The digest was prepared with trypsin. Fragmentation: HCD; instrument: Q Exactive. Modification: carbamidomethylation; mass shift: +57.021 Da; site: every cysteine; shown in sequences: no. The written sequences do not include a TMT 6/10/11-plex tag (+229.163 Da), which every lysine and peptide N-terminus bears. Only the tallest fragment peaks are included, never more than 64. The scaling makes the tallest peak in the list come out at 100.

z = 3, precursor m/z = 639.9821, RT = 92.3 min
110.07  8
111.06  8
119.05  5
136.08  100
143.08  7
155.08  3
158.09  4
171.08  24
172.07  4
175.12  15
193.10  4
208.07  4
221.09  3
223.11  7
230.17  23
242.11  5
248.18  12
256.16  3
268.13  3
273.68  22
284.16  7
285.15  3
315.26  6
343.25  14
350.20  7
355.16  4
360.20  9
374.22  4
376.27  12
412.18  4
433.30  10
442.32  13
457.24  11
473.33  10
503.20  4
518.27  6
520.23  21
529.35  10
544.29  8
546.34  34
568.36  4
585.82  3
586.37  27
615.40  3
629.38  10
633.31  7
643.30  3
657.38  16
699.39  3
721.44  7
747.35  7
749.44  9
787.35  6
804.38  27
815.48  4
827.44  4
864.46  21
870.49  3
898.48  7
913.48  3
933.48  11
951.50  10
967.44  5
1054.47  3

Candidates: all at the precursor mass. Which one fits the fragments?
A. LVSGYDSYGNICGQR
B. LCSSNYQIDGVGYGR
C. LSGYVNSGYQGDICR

A, peptide LVSGYDSYGNICGQR. Matching b and y ions: 15 for A, 2 for B and 3 for C.

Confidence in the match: near certain
Matched peaks: 136.08 Y immonium; 158.09 y1-NH3; 172.07 internal-GN; 175.12 y1; 193.10 internal-GY-CO; 221.09 internal-GY; 230.17 whole tag; 285.15 internal-GNI; 315.26 a1; 343.25 b1; 360.20 y3; 442.32 b2; 503.20 y4-NH3; 520.23 y4; 529.35 b3; 568.36 b4-H2O; 586.37 b4; 633.31 y5; 721.44 a5; 747.35 y6; 749.44 b5; 787.35 y7-NH3; 804.38 y7; 864.46 b6; 933.48 b7-H2O; 951.50 b7; 967.44 y8; 1054.47 y9